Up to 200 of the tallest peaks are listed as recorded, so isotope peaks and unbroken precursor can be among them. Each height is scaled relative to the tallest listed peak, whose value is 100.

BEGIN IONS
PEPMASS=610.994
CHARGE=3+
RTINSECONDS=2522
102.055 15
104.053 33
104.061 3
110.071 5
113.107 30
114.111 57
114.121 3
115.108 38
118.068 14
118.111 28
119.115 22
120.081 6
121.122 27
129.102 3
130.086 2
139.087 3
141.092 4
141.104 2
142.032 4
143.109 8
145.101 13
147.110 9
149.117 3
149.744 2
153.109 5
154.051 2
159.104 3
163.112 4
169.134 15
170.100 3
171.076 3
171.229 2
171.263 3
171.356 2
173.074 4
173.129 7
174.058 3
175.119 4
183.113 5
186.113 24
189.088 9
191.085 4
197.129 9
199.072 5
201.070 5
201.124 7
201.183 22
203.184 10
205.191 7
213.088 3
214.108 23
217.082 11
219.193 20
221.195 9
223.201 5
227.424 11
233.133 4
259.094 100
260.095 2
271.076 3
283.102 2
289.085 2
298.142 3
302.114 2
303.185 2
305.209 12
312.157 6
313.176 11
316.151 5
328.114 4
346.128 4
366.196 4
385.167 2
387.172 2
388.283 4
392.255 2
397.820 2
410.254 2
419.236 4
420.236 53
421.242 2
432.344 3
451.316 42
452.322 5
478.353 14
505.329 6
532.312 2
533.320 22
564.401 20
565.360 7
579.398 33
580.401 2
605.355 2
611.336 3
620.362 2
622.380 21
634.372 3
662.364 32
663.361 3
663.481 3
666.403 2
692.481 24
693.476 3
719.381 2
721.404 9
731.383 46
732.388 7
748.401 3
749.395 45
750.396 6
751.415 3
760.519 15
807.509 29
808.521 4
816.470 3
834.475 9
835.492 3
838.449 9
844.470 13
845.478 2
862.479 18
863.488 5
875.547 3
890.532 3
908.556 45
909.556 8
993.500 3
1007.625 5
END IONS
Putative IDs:
1. (+304.21)-DIESLMSEGNK(+304.21) [0.99]
Modifications: an iTRAQ 8-plex tag on the N-terminus and an iTRAQ 8-plex tag on K11
Formula: C63[13C]14H131N19[15N]2O27S
Monoisotopic mass: 1829.9654 Da
Bonds covered: 10 of 10
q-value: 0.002
Measured neutral mass: 1829.960 Da
Order not fixed by the main ion series: none
Marked peaks: {"451.316": "y1+", "565.360": "y2+", "622.380": "y3+", "751.415": "y4+", "838.449": "y5+", "420.236": "b1+", "533.320": "b2+", "662.364": "b3+", "749.395": "b4+", "862.479": "b5+", "605.355": "y3-NH3+", "303.185": "y3-NH3++", "731.383": "b4-H2O+", "844.470": "b5-H2O+", "505.329": "a2+", "634.372": "a3+", "721.404": "a4+", "102.055": "E immonium", "104.053": "M immonium", "305.209": "whole tag", "113.107": "tag reporter", "114.111": "tag reporter", "114.121": "tag reporter", "115.108": "tag reporter", "118.111": "tag reporter", "119.115": "tag reporter", "121.122": "tag reporter", "421.242": "b1+ isotope", "452.322": "y1+ isotope", "732.388": "b4-H2O+ isotope", "750.396": "b4+ isotope", "845.478": "b5-H2O+ isotope", "863.488": "b5+ isotope"}

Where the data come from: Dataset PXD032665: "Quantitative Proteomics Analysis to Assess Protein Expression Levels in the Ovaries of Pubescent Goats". The biological source of the sample is Capra hircus. The sample: strain: Anhui white goat; material: ovary; itraq mix: prepubertal and pubertal ovaries. Cleaved with trypsin. Spectra were acquired on Q Exactive HF.